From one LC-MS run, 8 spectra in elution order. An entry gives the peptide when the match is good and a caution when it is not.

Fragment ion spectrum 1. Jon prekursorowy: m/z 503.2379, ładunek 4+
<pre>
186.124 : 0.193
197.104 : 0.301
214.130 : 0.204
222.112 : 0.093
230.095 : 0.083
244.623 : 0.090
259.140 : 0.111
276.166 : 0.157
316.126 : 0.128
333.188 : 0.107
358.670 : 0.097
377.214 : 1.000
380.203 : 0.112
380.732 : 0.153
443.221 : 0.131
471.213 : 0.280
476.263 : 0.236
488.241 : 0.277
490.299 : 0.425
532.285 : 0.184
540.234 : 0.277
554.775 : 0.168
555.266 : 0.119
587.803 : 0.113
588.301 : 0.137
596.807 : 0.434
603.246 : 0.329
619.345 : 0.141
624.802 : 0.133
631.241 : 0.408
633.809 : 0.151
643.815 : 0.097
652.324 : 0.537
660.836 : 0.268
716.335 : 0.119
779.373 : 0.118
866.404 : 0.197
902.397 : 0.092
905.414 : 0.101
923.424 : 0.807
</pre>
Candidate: GRPC[+57.0215]C[+57.0215]IGTK[+57.0215]GSC[+57.0215]EITTR, good, 90%
Formula: C78H136N28O28S3; Theoretical neutral mass: 2008.9241 Da; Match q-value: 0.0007
Ion assignments:
276.166: y2
377.214: y3
490.299: y4
619.345: y5
779.373: y6
866.404: y7
923.424: y8
554.775: y9++
633.809: y11++
214.130: b2
471.213: b4
631.241: b5
316.126: b5++
902.397: b8
259.140: y2-NH3
905.414: y8-H2O
624.802: y11-H2O++
197.104: b2-NH3
443.221: a4
603.246: a5

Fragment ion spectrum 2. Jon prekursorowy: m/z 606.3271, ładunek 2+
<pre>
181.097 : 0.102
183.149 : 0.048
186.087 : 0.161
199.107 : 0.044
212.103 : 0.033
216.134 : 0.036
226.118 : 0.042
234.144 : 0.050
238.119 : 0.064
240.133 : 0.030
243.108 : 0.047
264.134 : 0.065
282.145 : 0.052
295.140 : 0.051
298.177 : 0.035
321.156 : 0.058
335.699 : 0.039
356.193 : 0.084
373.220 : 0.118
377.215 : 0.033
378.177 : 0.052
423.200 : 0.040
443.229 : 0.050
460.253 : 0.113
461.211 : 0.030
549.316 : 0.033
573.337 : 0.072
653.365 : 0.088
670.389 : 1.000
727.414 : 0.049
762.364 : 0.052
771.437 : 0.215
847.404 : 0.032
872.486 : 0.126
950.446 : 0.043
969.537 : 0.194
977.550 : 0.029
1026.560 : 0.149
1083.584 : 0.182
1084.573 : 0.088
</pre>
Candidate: [+57.0215]-AGGPTTPLSPTR, good, 90%
Formula: C51H86N16O18; Theoretical neutral mass: 1210.6306 Da; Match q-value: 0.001
Ion assignments:
373.220: y3
460.253: y4
573.337: y5
670.389: y6
335.699: y6++
771.437: y7
872.486: y8
969.537: y9
1026.560: y10
1083.584: y11
186.087: b2
243.108: b3
356.193: y3-NH3
443.229: y4-NH3
653.365: y6-NH3
377.215: y7-H2O++
423.200: b5-H2O
181.097: PT-H2O internal
199.107: PT internal
212.103: GGP internal
298.177: PLS internal

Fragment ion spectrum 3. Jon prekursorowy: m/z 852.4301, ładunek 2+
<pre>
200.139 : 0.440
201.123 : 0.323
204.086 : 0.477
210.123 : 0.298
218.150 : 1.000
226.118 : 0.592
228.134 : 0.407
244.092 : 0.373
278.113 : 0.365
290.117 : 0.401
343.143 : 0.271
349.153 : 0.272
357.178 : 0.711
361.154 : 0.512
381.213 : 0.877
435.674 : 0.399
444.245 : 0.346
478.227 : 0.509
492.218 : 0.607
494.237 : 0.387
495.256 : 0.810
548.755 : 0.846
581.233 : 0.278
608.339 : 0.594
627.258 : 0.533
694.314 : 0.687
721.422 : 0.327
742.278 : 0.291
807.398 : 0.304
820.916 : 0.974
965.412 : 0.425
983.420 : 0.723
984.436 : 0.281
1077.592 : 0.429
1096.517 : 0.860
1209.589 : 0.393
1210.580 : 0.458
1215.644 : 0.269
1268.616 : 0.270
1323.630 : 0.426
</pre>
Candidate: unassigned

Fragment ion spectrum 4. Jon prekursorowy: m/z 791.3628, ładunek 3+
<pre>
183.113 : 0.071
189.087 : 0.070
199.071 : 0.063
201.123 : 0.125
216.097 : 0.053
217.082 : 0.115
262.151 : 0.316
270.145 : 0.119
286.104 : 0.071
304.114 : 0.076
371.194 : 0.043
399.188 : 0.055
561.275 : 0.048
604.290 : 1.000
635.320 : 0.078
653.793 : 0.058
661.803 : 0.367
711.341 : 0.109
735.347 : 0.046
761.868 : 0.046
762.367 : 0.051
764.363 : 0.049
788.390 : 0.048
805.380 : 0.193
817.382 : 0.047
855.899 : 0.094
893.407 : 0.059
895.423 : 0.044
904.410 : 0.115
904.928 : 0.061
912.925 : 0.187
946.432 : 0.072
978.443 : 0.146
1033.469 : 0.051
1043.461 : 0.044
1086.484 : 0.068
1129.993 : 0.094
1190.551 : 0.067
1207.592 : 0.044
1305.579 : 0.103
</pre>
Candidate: LSSEMNTSTVN[+0.9840]SAREELMESR, good, 90%
Formula: C93H158N28O40S2; Theoretical neutral mass: 2371.0632 Da
Ion assignments:
262.151: y2
635.320: y5
764.363: y6
893.407: y7
1207.592: y10
604.290: y10++
661.803: y11++
711.341: y12++
761.868: y13++
805.380: y14++
855.899: y15++
912.925: y16++
978.443: y17++
1086.484: y19++
1129.993: y20++
201.123: b2
1190.551: y10-NH3
904.410: y16-NH3++
183.113: b2-H2O
270.145: b3-H2O
399.188: b4-H2O
1033.469: b10-NH3
1305.579: b13-H2O
189.087: TS internal
199.071: SE-H2O internal
216.097: NT internal
217.082: SE internal
286.104: SSE-H2O internal
304.114: SSE internal
762.367: y13++ iso1

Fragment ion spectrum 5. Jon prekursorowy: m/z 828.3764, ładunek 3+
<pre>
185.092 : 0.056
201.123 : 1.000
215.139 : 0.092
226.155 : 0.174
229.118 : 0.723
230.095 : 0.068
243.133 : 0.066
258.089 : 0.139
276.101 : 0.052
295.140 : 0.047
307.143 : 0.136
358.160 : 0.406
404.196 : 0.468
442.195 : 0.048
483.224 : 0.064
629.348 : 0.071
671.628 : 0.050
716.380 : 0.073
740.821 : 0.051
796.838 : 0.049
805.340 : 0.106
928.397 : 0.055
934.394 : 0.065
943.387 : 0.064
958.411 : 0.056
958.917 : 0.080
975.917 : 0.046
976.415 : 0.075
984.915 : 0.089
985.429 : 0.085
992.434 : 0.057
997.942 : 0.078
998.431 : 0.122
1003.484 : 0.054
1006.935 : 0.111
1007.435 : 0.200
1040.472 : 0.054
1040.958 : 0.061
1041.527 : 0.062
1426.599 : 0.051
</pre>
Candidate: DLELPSQEAPSFQGTESPKPC[+57.0215]K plus a calcium ion in place of two protons (+37.947 Da), site not determined, tentative, 40%
Ion assignments:
307.143: y2
404.196: y3
629.348: y5
716.380: y6
1003.484: y9
958.411: y17++
1006.935: y18++
229.118: b2
358.160: b3
1040.472: b19++
997.942: y18-H2O++
998.431: y18-NH3++
201.123: a2
185.092: PS internal
215.139: LE-CO internal
226.155: PK internal
230.095: PC[+57.0215]-CO internal
243.133: LE internal
258.089: PC[+57.0215] internal
958.917: y17++ iso1
1007.435: y18++ iso1

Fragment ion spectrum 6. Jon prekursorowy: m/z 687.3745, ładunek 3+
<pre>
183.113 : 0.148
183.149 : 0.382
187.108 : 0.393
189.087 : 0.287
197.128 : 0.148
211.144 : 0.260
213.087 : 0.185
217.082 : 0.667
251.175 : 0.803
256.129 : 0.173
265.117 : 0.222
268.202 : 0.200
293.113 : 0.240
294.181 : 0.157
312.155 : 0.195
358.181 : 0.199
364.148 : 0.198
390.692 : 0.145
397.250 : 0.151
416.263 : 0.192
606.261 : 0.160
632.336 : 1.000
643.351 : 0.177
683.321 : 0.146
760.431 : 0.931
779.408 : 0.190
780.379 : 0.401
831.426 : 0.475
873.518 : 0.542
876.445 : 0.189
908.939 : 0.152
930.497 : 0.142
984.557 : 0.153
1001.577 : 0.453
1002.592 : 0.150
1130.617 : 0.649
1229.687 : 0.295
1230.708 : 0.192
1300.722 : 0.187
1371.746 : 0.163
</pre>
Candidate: [+26.0157]-LKEYEAAVEQLKSEQIR, good, 85%
Theoretical neutral mass: 2059.0950 Da; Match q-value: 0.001
Ion assignments:
416.263: y3
632.336: y5
760.431: y6
873.518: y7
1001.577: y8
1130.617: y9
1229.687: y10
1300.722: y11
268.202: b2
397.250: b3
831.426: b7
930.497: b8
984.557: y8-NH3
251.175: b2-NH3
189.087: SE-CO internal
217.082: SE internal
265.117: EY-CO internal
293.113: EY internal
364.148: YEA internal

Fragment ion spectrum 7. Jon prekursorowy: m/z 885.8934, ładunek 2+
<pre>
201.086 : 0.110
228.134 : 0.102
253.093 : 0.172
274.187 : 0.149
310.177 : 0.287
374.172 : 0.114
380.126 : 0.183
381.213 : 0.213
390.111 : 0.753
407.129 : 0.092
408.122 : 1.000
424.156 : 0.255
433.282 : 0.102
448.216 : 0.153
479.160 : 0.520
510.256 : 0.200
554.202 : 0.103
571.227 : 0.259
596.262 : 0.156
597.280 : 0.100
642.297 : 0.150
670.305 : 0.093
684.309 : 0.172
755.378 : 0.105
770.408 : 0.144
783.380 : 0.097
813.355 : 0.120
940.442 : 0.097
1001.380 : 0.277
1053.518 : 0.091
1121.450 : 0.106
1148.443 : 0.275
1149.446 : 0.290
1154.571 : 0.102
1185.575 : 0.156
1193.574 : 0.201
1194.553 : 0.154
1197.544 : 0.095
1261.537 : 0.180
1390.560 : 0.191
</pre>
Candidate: C[+39.9949]TYAVGNHDFIEAYK, fair, 70%
Ion assignments:
310.177: y2
381.213: y3
510.256: y4
770.408: y6
1193.574: y10
597.280: y10++
408.122: b3
479.160: b4
1001.380: b9
1148.443: b10
1261.537: b11
1390.560: b12
390.111: b3-H2O
380.126: a3
201.086: EA internal
228.134: AVG internal
253.093: HD internal
424.156: GNHD internal
1149.446: b10 iso1

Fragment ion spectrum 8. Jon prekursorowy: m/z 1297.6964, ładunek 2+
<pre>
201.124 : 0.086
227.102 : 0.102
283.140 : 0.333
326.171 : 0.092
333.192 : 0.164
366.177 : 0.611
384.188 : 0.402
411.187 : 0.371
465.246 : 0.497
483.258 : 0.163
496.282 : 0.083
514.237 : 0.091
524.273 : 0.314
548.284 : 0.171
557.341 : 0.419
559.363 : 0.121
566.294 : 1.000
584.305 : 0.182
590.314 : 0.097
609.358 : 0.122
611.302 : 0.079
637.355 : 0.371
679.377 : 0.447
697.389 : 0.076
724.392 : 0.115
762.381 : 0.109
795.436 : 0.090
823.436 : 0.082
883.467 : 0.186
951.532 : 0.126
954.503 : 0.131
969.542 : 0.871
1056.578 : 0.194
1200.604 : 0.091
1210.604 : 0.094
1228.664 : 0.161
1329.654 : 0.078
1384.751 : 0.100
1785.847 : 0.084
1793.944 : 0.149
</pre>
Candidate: [+26.0157]-AGQTVTIWAANAGVTASPPTDLIWK, good, 90%
Theoretical neutral mass: 2593.3540 Da; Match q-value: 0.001
Ion assignments:
333.192: y2
559.363: y4
969.542: y8
1056.578: y9
1228.664: y11
1384.751: y13
283.140: b3
384.188: b4
483.258: b5
584.305: b6
697.389: b7
883.467: b8
954.503: b9
951.532: y8-H2O
366.177: b4-H2O
465.246: b5-H2O
566.294: b6-H2O
679.377: b7-H2O
201.124: TV internal
411.187: PPTD internal
524.273: PPTDL internal
637.355: PPTDLI internal

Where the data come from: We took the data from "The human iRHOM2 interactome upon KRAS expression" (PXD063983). Sample origin: Homo sapiens. Conditions of this sample: material: cells (anti-HA immunoprecipitate); genotype: HA-iRhom2 wild type; treatment: GFP control; medium: DMEM high glucose with 10% FBS; extract: anti-HA pull-down, on-bead tryptic digest. The protease used was trypsin. The measurements used Q Exactive as the mass spectrometer and HCD for fragmentation.